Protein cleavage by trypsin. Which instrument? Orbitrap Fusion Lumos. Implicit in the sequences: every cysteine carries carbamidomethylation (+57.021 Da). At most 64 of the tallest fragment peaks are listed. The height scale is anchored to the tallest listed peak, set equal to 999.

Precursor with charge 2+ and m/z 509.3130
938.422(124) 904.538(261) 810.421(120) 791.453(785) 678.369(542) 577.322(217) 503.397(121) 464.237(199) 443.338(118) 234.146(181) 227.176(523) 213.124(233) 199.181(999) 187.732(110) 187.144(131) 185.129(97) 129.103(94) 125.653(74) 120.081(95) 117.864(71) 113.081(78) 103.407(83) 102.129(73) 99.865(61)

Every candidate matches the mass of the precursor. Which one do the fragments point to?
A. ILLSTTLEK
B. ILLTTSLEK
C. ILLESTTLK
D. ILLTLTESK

It's D: ILLTLTESK.

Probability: 99%
Identified fragments: 199.18: a(2) | 791.45: y(7) | 678.37: y(6) | 227.18: b(2) | 904.54: y(8) | 577.32: y(5) | 464.24: y(4) | 234.15: y(2) | 129.10: y(1)-H2O